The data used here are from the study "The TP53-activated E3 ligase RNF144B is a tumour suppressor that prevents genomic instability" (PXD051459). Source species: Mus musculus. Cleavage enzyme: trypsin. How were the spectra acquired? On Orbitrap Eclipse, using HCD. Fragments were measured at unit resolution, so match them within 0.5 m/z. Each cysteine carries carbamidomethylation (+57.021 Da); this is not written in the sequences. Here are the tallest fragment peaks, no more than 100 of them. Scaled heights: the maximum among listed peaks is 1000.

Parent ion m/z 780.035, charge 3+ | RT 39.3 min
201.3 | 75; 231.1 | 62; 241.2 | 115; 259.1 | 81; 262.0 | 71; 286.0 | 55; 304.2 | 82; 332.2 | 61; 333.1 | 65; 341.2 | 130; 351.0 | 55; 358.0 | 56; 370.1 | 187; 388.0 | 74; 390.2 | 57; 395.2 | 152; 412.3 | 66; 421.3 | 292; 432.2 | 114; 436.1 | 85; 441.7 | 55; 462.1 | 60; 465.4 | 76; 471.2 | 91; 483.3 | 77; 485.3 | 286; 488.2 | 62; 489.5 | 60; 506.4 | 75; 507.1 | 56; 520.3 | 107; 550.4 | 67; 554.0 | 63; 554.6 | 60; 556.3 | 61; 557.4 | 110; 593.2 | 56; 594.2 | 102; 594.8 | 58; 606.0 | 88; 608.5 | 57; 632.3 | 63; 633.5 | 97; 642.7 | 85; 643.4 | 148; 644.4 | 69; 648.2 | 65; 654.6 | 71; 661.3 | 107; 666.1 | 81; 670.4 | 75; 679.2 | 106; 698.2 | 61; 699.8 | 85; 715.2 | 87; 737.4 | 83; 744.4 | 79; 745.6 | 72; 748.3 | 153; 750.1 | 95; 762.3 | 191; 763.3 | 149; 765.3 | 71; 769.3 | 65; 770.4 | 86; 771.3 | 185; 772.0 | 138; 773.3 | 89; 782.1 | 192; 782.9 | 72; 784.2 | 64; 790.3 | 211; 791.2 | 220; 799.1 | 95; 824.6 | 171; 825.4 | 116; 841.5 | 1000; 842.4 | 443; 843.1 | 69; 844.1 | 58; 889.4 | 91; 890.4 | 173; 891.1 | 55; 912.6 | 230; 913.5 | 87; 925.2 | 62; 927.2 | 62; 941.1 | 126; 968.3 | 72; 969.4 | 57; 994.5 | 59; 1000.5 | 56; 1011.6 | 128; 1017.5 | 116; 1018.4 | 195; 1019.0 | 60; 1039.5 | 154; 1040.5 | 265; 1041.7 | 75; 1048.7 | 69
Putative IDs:
  EEEAPGGEAAASQAQAPTSAPGGVR 0.99
Elemental formula: C95H152N30O39
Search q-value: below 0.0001
Source protein: DNA polymerase epsilon subunit 4 (Pole4, Q9CQ36)
Location: 14-38
Neutral mass: 2337.083 Da
Residues the ladder does not order: E3-G7, A9-Q15, S19-A20, P21-R25
Ions assigned: a2 at 231.1, b2 at 259.1, b3-H2O at 370.1, y9++ at 421.3, y5 at 485.3, y7 at 643.4, y7 isotope at 644.4, b7 at 670.4, y8 at 744.4, y17++ at 770.4, a8 at 771.3, y9 at 841.5, y9 isotope at 842.4, y10 at 912.6, y10 isotope at 913.5, b11-H2O at 994.5, y11 or y23++ at 1040.5